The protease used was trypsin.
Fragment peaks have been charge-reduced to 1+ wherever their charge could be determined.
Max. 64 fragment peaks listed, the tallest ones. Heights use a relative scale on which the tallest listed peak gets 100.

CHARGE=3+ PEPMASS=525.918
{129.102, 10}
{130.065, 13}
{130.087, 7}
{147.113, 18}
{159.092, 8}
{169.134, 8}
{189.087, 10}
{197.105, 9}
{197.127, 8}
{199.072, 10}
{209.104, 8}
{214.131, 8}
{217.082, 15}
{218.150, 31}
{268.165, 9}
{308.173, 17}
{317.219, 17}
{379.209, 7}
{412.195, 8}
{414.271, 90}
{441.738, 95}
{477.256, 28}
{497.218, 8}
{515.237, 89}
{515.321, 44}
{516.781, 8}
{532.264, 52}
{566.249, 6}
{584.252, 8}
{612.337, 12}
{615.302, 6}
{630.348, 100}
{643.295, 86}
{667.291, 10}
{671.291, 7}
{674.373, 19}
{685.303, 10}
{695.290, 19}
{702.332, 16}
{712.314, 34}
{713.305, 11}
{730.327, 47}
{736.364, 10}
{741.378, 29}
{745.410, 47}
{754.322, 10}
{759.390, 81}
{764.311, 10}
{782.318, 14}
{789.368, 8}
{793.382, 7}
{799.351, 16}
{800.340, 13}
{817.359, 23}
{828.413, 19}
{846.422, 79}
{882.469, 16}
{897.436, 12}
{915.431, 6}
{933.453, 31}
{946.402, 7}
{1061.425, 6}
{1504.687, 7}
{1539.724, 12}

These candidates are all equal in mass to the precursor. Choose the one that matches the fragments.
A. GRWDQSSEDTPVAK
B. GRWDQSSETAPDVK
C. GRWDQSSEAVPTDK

Answer A: GRWDQSSEDTPVAK. Matched b and y fragment ions: 16 for A, 11 for B and 11 for C.

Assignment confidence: very strong
What each peak is: 129.102 y1-H2O; 130.087 y1-NH3; 147.113 y1; 159.092 W immonium; 169.134 int(PV-CO); 189.087 int(SE-CO); 197.105 b2-NH3; 197.127 int(PV); 199.072 int(SE-H2O); 214.131 b2; 217.082 int(SE); 218.150 y2; 268.165 int(PVA); 317.219 y3; 414.271 y4; 515.237 b4; 515.321 y5; 612.337 y6-H2O; 615.302 a5; 630.348 y6; 643.295 b5; 671.291 b12-NH3^2+; 702.332 a6; 712.314 b6-H2O; 713.305 b6-NH3; 730.327 b6; 741.378 y7-H2O; 759.390 y7; 789.368 a7; 799.351 b7-H2O; 800.340 b7-NH3; 817.359 b7; 828.413 y8-H2O; 846.422 y8; 933.453 y9; 946.402 b8; 1061.425 b9